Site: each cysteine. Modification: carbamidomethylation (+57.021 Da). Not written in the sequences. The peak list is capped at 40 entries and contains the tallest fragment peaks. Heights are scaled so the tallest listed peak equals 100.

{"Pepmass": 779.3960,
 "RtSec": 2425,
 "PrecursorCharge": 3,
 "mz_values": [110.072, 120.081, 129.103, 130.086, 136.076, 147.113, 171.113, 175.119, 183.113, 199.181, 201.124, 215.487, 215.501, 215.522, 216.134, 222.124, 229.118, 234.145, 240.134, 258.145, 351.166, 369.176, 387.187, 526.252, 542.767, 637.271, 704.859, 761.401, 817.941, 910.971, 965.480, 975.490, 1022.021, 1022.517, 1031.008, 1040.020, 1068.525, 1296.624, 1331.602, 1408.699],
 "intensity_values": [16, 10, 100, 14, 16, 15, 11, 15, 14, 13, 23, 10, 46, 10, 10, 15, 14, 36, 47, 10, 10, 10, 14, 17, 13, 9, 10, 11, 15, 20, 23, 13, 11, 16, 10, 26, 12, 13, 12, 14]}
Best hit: EKEEADLLLEQQRLDYESK - 0.90
Modifications: none
Elemental formula: C100H162N26O38
Error: +5.1 ppm
Share of listed intensity explained: 61%
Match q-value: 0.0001
Protein match: Kinesin-like protein KIF1B (KIF1B, O60333)
Protein positions: 692-710
Protein's organism: Homo sapiens
Neutral mass: 2335.166 Da
Order not shown by the fragments: E1-K2, A5-D6, L9-D15, Y16-E17
Ions assigned: 147.113 y1; 234.145 y2; 526.252 y4; 1408.699 y11; 704.859 y11++; 761.401 y12++; 817.941 y13++; 910.971 y15++; 975.490 y16++; 1040.020 y17++; 258.145 b2; 387.187 b3; 129.103 y1-H2O; 130.086 y1-NH3; 216.134 y2-H2O; 1031.008 y17-H2O++; 240.134 b2-H2O; 369.176 b3-H2O; 201.124 int(DL-CO); 229.118 int(DL); 136.076 imm(Y)

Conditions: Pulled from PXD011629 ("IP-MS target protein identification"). Sample details: material: SDS-PAGE gel band of immunoprecipitate; treatment: immunoprecipitation with monoclonal antibody; extract: antibody pull-down, in-gel digest. The protein sample was treated with trypsin for digestion. Fragmentation used: HCD.